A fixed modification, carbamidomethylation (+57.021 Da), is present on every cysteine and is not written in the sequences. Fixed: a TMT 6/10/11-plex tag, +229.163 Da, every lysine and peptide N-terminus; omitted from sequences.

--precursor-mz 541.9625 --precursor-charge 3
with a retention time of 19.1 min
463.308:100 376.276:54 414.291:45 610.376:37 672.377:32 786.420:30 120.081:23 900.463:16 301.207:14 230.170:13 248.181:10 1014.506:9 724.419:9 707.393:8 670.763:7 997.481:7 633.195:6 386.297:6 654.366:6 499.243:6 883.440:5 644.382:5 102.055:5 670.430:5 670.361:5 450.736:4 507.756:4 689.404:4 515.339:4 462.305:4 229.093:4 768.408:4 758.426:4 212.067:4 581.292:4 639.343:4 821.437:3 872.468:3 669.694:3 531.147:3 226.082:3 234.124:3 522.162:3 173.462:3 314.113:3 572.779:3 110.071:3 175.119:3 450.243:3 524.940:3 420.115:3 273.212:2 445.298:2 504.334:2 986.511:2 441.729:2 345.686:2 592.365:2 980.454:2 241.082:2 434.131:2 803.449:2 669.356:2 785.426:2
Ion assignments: 102.055 -> imm E, 120.081 -> imm F, 229.093 -> int(NN), 230.170 -> intact tag, 273.212 -> a(1), 301.207 -> b(1), 376.276 -> y(1), 386.297 -> a(2), 414.291 -> b(2), 445.298 -> y(2)-H2O, 463.308 -> y(2), 515.339 -> a(3), 592.365 -> y(3)-H2O, 610.376 -> y(3), 644.382 -> a(4), 654.366 -> b(4)-H2O, 672.377 -> b(4), 707.393 -> y(4)-NH3, 724.419 -> y(4), 758.426 -> a(5), 768.408 -> b(5)-H2O, 786.420 -> b(5), 821.437 -> y(5)-NH3, 872.468 -> a(6), 883.440 -> b(6)-NH3, 900.463 -> b(6), 986.511 -> a(7), 997.481 -> b(7)-NH3, 1014.506 -> b(7)
Peptide call: AIEENNNFSK
Confidence in the match: 0.70
Alternatives: ALEENNNFSK, 0.30
These differ only by I and L, which have the same mass.
Neutral mass: 1622.866 Da

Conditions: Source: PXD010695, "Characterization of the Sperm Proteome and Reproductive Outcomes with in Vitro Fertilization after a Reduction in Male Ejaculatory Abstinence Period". This sample is of Homo sapiens origin. Sample conditions: material: sperm from semen; clinical group: normal. Digestion: trypsin. Recorded with HCD fragmentation (instrument: Orbitrap Fusion).